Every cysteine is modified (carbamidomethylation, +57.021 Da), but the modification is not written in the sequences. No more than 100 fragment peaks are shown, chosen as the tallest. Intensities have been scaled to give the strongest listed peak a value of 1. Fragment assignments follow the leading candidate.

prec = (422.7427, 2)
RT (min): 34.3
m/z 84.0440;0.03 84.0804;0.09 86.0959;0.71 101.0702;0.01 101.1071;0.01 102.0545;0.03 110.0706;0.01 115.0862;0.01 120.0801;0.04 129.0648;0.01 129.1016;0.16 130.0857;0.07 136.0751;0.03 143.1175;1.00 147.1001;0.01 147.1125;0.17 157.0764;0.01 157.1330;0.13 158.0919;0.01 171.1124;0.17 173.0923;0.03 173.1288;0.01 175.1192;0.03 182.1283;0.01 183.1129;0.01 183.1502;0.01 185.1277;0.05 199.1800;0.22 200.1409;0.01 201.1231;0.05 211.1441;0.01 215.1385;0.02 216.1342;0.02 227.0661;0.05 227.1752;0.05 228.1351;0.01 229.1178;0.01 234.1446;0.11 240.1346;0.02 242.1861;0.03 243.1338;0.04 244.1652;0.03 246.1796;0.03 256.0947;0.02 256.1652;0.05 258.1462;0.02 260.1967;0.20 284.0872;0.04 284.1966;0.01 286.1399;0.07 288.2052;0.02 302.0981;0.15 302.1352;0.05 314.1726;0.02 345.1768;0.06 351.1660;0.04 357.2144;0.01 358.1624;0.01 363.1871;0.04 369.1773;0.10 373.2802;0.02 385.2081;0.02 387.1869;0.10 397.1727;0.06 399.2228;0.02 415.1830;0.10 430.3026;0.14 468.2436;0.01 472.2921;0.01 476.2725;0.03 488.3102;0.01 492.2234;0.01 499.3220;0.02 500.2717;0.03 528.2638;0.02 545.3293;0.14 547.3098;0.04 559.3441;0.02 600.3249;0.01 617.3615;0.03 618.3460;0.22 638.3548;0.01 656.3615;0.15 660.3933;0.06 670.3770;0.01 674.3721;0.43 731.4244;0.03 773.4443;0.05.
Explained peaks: 84.0440 immonium E-18, 84.0804 immonium K-17, 86.0959 immonium L/I, 101.1071 immonium K, 102.0545 immonium E, 129.1016 y1-18, 130.0857 y1-17, 143.1175 a2, 147.1125 y1, 171.1124 b2, 201.1231 int VE-28, 229.1178 int VE, 242.1861 y2-18, 260.1967 y2, 284.0872 int EDG-18, 284.1966 int GLL, 286.1399 int DGL, 302.0981 int EDG, 373.2802 y3, 387.1869 a4, 397.1727 b4-18, 399.2228 int DGLL, 415.1830 b4, 430.3026 y4, 545.3293 y5, 656.3615 y6-18, 674.3721 y6, 773.4443 y7
Suggested sequence: AVEDGLLK (confidence 99%)
Chemical formula: C37H65N9O13
Monoisotopic mass: 843.4702 Da
Mass error: +0.8 ppm
Matched intensity: 67%
Cleavages seen: 7 of 7
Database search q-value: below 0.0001
Likely also present: LIAALESK (2+, m/z 422.76): 227.1752 b2, 234.1446 y2, 363.1871 y3, 476.2725 y4, 547.3098 y5, 618.3460 y6, 731.4244 y7

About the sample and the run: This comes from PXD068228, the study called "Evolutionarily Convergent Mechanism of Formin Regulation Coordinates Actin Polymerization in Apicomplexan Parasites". The analysed material came from Toxoplasma gondii ME49. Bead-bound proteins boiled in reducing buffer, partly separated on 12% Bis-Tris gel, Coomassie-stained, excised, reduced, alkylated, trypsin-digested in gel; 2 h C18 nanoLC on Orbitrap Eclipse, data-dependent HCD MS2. Sample details: strain: ME49; extract: in-gel tryptic digest. The protease here was trypsin. Which instrument? Orbitrap Eclipse.